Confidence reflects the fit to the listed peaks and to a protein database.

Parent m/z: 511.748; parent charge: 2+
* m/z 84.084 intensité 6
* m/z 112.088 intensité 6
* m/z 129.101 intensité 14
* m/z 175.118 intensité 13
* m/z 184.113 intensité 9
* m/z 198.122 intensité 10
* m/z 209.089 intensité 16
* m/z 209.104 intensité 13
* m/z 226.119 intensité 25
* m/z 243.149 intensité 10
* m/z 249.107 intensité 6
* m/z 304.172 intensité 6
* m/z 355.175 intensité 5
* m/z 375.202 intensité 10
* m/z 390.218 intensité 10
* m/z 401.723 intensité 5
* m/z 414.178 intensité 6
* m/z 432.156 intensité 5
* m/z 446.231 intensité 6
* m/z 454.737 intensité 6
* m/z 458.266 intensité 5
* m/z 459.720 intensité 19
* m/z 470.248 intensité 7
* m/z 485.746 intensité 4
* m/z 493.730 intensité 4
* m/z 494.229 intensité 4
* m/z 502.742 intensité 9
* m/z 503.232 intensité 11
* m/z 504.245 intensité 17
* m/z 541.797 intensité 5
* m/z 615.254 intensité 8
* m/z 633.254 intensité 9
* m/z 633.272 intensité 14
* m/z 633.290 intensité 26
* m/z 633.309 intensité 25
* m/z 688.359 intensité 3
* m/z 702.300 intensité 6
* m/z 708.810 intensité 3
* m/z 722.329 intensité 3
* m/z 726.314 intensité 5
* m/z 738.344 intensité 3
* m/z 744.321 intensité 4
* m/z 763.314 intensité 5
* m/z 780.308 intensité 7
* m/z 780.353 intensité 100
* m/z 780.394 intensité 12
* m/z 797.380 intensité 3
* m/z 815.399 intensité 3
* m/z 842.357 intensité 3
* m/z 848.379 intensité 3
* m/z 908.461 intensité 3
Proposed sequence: NKFEEAER, 99%
Mods: none
Formula: C43H67N13O16
Share of listed intensity explained: 50%
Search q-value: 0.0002
Organism: Homo sapiens
Observed mass: 1021.481 Da
Stretches of unproven order: A6-E7
Labelled peaks:
* 112.088 = Imm-R-NH3
* 175.118 = y1
* 226.119 = b2-NH3
* 243.149 = b2
* 375.202 = y3
* 390.218 = b3
* 454.737 = y7 2+
* 502.742 = precursor-H2O 2+
* 503.232 = precursor-NH3 2+
* 504.245 = y4
* 633.290 = y5
* 702.300 = b6-NH3
* 763.314 = y6-NH3
* 780.353 = y6
* 848.379 = b7
* 908.461 = y7

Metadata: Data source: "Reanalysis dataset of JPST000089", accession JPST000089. Origin (species): Homo sapiens. Peptides were identified with three search engines combined by a search-engine-independent score at 1% false discovery rate. Runs appear to be repeated analyses of one cell line without experimental groups. Experimental condition: strain: TIG-120; material: dermal fibroblast cells. Peptides were produced with trypsin as the protease. Data were collected on TripleTOF 5600.